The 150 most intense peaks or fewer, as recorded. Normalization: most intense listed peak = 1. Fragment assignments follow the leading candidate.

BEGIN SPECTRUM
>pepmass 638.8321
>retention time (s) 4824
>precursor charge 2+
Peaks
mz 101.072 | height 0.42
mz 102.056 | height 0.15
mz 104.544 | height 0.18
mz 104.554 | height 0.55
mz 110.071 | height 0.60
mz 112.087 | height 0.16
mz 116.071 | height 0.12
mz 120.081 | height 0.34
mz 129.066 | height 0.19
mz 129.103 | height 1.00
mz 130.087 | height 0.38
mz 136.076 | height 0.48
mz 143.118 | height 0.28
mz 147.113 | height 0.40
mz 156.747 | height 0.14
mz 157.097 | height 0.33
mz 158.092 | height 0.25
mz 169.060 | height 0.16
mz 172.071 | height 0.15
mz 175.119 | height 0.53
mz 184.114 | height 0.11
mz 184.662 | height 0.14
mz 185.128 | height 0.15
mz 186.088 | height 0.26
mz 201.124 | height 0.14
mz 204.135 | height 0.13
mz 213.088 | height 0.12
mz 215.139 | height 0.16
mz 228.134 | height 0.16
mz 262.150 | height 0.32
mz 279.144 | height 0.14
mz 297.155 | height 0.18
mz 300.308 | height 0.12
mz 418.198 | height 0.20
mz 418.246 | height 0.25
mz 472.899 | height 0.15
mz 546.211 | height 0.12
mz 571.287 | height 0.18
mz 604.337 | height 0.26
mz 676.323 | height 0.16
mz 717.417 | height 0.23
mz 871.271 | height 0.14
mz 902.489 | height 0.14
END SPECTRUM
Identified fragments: 147.113 -> y1 | 717.417 -> y7 | 157.097 -> b2 | 228.134 -> b3 | 130.087 -> y1-NH3 | 129.103 -> a2 | 102.056 -> immonium E
What it could be:
1. VGANAM(ox)IAAESVK (90%)
PTMs: oxidation on M6; Matched intensity: 25%; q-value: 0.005; From protein: Tripartite tricarboxylate transporter family receptor (L490_0864, A0ABR4RHD8); Residues: 74-86; Order not shown by the fragments: V1-G2, N4-M6, I7-V12

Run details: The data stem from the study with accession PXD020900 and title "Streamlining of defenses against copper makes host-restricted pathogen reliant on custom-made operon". Derived from Bordetella bronchiseptica. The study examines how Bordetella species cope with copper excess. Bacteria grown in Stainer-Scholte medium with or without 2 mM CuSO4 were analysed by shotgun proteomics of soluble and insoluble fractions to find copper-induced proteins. Sample conditions: material: cells; medium: Stainer-Scholte medium. Digestion: trypsin. Which instrument? Q Exactive.